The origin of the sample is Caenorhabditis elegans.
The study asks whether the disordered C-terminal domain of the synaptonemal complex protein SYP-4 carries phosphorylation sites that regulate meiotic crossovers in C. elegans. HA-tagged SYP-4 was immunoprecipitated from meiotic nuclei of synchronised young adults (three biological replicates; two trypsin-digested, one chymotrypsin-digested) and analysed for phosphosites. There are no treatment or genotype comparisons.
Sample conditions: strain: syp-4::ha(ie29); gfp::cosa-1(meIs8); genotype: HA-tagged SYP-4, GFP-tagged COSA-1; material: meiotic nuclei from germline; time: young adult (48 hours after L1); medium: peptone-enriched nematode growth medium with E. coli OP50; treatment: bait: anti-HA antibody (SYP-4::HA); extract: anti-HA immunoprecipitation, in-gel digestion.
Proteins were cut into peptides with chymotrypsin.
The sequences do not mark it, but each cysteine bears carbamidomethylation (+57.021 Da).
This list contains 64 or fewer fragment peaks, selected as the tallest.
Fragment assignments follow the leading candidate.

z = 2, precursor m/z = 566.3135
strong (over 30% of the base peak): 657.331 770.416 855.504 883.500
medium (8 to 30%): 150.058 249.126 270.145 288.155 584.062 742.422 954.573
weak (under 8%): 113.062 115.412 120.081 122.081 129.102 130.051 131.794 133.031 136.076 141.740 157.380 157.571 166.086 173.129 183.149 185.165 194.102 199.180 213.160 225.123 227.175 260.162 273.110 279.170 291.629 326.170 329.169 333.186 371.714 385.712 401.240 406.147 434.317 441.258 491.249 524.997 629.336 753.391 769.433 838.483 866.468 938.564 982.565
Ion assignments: 150.06 = y1, 185.17 = internal IV-CO, 199.18 = internal II-CO, 213.16 = internal IV, 227.18 = internal II, 249.13 = y2, 329.17 = b6²⁺, 385.71 = b7²⁺, 441.26 = b4, 629.34 = a6, 657.33 = b6, 742.42 = a7, 753.39 = b7-NH3, 770.42 = b7, 855.50 = a8, 866.47 = b8-NH3, 883.50 = b8, 954.57 = a9, 982.57 = b9
Interpretation: NRGISEIIVM
Conf.: very high, 99%
Calculated monoisotopic mass: 1130.6118 Da
Precursor error: +0.6 ppm
Matched intensity: 77%
Bonds covered: 5 of 9
Observed mass: 1130.612 Da
Peptide ends: one end was not made by the enzyme
Order not shown by the fragments: N1-I4, S5-E6